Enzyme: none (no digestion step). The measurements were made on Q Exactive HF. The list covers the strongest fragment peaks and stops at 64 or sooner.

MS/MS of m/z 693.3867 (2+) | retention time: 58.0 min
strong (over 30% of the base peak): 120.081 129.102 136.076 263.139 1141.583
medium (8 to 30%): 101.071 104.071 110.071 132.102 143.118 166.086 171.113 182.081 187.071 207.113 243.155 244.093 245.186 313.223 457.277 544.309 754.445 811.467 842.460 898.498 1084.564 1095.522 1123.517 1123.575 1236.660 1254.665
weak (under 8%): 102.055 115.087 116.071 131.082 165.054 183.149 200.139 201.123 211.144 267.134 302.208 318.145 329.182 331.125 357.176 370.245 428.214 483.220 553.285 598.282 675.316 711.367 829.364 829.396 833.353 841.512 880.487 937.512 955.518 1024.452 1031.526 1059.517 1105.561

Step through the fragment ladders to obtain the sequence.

Precursor record: m/z 693.3867 | charge 2+ | neutral mass 1384.759 Da.

Series: y; read from: C-terminus; start: water plus a proton (19.018):
y1 132.102: +113.084 = L/I
y2 245.186: +113.084 = L/I
y3 302.208: +57.022 = G
y 842.460: +540.252 = a gap (residues unknown)
Spacing between the final y ion and MH+: 543.31 = a gap (residues unknown)

b ions in order from the N-terminus, measured from a proton (1.007):
b2 200.139: +199.132 = a gap (could be A + K, in either order)
b3 313.223: +113.084 = L/I
b4 370.245: +57.022 = G
b5 457.277: +87.032 = S
b6 544.309: +87.032 = S
b8 754.445: +210.136 = a gap (could be L/I + P, in either order)
b9 811.467: +57.022 = G
b10 898.498: +87.031 = S
b11 955.518: +57.020 = G
b12 1084.564: +129.046 = E
b13 1141.583: +57.019 = G
b14 1254.665: +113.082 = L/I
Remainder from the last b ion to MH+ minus water: 113.09 = L/I

Putting the steps together: [199.132]LGSS[210.136]GSGEGLL. This is not a full sequence. L = Leu or Ile.

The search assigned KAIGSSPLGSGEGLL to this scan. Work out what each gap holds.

The gap of 199.132 is KA, calculated 199.132.
The gap of 210.136 is PL, calculated 210.137.
Total: 1384.756 Da calculated, 1384.759 Da from the precursor.

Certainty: high, 99%
Assignments:
* 132.102 = y1
* 245.186 = y2
* 302.208 = y3
* 842.460 = y9
* 200.139 = b2
* 313.223 = b3
* 370.245 = b4
* 457.277 = b5
* 544.309 = b6
* 754.445 = b8
* 811.467 = b9
* 898.498 = b10
* 955.518 = b11
* 1084.564 = b12
* 1141.583 = b13
* 1254.665 = b14
* 880.487 = b10-H2O
* 937.512 = b11-H2O
* 1123.575 = b13-H2O
* 1236.660 = b14-H2O
* 244.093 = int GEG
* 329.182 = int AIGS
* 331.125 = int GSGE
* 357.176 = int GEGL
* 102.055 = imm. E